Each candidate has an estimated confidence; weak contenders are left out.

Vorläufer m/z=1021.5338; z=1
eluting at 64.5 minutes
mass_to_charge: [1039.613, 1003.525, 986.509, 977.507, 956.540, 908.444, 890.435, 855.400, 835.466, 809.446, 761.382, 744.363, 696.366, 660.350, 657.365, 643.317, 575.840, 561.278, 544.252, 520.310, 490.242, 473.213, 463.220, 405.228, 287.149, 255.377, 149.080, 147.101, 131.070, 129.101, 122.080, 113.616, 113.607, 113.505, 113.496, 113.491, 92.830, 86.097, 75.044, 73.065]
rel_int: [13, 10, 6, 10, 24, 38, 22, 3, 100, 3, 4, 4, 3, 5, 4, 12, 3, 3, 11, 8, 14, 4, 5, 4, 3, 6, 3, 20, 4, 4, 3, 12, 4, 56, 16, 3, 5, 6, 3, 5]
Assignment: GEFRAVTEL
ID confidence: very strong
Mods: none; Chemical formula: C45H72N12O15; Monoisotopic mass: 1020.5240 Da; Explained intensity: 41%; Backbone bonds with an ion: 5 of 8; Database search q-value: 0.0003; Precursor neutral mass: 1020.527 Da
Ions assigned:
* 835.466 = y7
* 490.242 = b4
* 561.278 = b5
* 660.350 = b6
* 890.435 = b8
* 473.213 = b4-NH3
* 544.252 = b5-NH3
* 643.317 = b6-NH3
* 744.363 = b7-NH3
* 1003.525 = prec-H2O
* 86.097 = imm. L/I

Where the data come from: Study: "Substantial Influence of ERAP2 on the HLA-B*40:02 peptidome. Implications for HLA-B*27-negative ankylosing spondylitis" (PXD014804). Sampled organism(s): Homo sapiens. Experimental condition: strain: HMy2.C1R transfected with HLA-B*40:02; material: B lymphoblastoid cells; extract: HLA class I-bound peptides (W6/32 immunoaffinity, acid elution). The peptides under study were measured in the absence of a protease digestion step. The mass spectrometer used was Q Exactive, with HCD as the fragmentation method.